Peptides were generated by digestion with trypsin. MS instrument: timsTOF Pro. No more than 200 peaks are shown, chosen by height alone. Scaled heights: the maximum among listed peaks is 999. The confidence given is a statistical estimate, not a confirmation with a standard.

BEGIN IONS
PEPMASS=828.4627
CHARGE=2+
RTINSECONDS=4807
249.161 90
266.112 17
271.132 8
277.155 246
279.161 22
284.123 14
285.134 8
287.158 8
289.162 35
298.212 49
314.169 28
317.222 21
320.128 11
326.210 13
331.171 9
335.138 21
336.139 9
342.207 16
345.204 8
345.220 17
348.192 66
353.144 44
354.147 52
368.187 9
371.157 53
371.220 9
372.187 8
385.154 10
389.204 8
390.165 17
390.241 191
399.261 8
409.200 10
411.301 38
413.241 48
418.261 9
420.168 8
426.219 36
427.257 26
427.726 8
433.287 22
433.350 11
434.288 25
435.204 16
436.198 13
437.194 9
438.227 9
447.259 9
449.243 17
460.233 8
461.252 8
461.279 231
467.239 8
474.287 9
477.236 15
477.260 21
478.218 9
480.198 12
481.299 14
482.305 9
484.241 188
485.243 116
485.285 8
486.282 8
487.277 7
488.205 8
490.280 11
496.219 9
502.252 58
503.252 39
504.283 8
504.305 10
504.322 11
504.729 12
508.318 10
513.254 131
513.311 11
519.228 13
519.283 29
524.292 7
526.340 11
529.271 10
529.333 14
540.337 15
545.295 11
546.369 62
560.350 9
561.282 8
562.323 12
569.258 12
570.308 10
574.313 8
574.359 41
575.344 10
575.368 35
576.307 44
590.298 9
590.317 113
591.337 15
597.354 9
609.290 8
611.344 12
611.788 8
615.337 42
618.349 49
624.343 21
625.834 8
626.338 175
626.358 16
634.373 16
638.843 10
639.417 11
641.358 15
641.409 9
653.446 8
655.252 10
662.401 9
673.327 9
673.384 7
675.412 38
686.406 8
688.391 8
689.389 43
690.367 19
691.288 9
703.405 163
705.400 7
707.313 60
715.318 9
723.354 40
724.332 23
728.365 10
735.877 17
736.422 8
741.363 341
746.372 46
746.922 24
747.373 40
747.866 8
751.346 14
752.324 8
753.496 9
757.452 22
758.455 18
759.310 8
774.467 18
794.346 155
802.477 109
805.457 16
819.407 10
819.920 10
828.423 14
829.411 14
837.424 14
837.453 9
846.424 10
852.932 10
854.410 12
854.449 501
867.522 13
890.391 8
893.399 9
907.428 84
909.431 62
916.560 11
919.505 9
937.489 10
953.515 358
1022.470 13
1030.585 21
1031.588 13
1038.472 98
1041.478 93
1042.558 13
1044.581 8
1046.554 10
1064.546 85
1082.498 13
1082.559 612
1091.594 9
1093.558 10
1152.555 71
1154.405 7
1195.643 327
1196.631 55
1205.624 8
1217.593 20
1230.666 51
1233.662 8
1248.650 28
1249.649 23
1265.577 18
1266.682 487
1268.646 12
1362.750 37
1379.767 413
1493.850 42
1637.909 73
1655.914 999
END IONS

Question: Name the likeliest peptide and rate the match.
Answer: YLIALEVLDLSHNR
How sure: 0.99

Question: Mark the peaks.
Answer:
m/z 1655.914: prec
m/z 1082.559: y(9)
m/z 854.449: y(7)
m/z 1266.682: y(11)
m/z 1379.767: y(12)
m/z 953.515: y(8)
m/z 741.363: y(6)
m/z 1195.643: y(10)
m/z 277.155: b(2)
m/z 461.279: b(4)
m/z 390.241: b(3)
m/z 626.338: y(5)
m/z 703.405: b(6)
m/z 513.254: y(4)
m/z 802.477: b(7)
m/z 249.161: a(2)
m/z 1064.546: y(9)-18
m/z 546.369: a(5)
m/z 298.212: internal-LIA
m/z 413.241: internal-ALEV
m/z 574.359: b(5)
m/z 723.354: y(6)-18
m/z 675.412: a(6)
m/z 1362.750: y(12)-17
m/z 426.219: y(3)
m/z 289.162: y(2)
m/z 314.169: internal-ALE
m/z 427.257: internal-IALE
m/z 746.922: y(13)(2+)
m/z 724.332: y(6)-17
m/z 1030.585: b(9)
m/z 477.260: y(8)(2+)
m/z 837.424: y(7)-17
m/z 1031.588: b(9) isotope
m/z 409.200: y(3)-17
m/z 427.726: y(7)(2+)

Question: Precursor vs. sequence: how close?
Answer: The m/z should be 828.4594 in theory, so the error is +4.0 ppm.